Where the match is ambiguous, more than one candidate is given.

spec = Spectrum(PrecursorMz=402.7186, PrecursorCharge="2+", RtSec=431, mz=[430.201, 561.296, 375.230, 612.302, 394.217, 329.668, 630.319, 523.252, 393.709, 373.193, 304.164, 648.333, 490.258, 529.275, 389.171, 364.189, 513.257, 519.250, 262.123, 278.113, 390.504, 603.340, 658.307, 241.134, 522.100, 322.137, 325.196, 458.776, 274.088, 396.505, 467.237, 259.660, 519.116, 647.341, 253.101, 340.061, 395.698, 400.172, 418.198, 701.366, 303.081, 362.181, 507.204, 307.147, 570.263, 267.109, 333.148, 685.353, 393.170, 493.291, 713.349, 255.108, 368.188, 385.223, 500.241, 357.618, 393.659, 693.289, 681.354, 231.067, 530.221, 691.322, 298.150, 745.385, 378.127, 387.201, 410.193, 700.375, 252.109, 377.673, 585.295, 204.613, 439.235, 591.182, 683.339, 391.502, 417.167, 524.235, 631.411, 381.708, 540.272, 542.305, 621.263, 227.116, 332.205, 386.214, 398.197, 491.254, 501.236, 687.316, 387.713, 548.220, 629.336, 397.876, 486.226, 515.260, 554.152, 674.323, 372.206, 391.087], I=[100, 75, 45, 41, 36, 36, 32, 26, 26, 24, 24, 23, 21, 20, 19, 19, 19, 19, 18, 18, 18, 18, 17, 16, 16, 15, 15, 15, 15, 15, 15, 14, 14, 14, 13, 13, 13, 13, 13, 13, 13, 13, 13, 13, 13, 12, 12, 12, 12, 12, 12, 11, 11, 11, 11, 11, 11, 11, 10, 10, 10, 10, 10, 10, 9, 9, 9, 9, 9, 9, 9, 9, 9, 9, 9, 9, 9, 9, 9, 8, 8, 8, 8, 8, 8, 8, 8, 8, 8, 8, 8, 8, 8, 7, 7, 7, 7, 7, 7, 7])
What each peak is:
* 430.20 = b(4)
* 561.30 = y(5)
* 375.23 = y(3)
* 612.30 = b(6)-H2O
* 630.32 = b(6)
* 393.71 = p-H2O(2+)
* 490.26 = y(4)
* 529.28 = b(5)
* 307.15 = b(6)-NH3(2+)
* 298.15 = b(3)-NH3
* 700.38 = y(6)-NH3
* 227.12 = b(2)-NH3
Best match: SRADVTR
ID confidence: 98%
PTMs: none | Monoisotopic mass: 803.4250 Da | Intensity explained: 27% | Backbone bonds with an ion: 5 of 6 | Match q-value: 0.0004 | Precursor neutral mass: 803.423 Da | Order not fixed by the main ion series: S1-R2

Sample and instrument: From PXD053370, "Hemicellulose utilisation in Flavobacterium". Sampled organism(s): Flavobacterium sp. F52. The sample: strain: DSM2064 (UW101); material: whole cells; medium: minimal A medium with glucose. The proteins were cleaved with trypsin. Measurements were performed with Orbitrap Fusion as the instrument.